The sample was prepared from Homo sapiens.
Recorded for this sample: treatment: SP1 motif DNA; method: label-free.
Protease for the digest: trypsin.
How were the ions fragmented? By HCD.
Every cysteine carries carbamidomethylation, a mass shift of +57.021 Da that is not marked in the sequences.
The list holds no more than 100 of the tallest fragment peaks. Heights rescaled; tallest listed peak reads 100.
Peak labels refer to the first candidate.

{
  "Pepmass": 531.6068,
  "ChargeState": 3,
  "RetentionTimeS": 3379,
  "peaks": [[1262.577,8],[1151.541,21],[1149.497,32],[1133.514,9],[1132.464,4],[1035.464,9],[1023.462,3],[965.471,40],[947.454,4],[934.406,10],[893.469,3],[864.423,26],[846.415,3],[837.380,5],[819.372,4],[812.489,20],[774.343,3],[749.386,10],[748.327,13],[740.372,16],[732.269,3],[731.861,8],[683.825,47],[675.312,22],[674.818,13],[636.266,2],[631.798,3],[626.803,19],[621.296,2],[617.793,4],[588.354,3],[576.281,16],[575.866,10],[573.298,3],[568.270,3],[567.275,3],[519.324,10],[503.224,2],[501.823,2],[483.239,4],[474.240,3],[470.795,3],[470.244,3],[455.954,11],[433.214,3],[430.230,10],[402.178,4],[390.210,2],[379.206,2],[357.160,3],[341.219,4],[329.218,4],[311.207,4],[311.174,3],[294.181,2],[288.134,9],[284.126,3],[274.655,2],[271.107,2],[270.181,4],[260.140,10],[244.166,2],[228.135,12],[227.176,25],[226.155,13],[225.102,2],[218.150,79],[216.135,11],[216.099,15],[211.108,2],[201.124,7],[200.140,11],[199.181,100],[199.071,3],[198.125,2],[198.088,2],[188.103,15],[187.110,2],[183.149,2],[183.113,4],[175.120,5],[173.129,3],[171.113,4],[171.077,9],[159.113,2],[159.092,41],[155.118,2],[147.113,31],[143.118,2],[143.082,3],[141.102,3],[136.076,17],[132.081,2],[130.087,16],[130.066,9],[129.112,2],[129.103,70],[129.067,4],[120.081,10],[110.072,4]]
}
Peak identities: 129.10 [y1-H2O], 130.09 [y1-NH3], 136.08 [Imm-Y], 147.11 [y1], 159.09 [Imm-W], 188.10 [NT-CO internal], 198.09 [NT-H2O internal], 199.18 [a2], 200.14 [y2-H2O], 201.12 [y2-NH3], 216.10 [NT internal], 218.15 [y2], 227.18 [b2], 228.14 [LN internal], 260.14 [TW-CO internal], 284.13 [PDA internal], 288.13 [TW internal], 341.22 [b3], 402.18 [NTW internal], 430.23 [y4], 483.24 [y8²⁺], 503.22 [NTWT internal], 567.28 [y9-H2O²⁺], 576.28 [y9²⁺], 617.79 [y10-H2O²⁺], 626.80 [y10²⁺], 674.82 [y11-H2O²⁺], 675.31 [y11-NH3²⁺], 683.83 [y11²⁺], 740.37 [y12²⁺], 846.42 [y7-H2O], 864.42 [y7], 947.45 [y8-H2O], 965.47 [y8], 1151.54 [y9]
Leading candidate: LLNTWTN(+0.98)RYPDAK, probability 0.99
Mods: deamidation on N7 | Molecular formula: C72H109N19O22 | Calculated monoisotopic mass: 1591.7995 Da | Precursor error: -0.6 ppm | Matched intensity: 68% | Organism: Homo sapiens | Measured neutral mass: 1591.799 Da | Stretches of unproven order: N7-Y9, P10-D11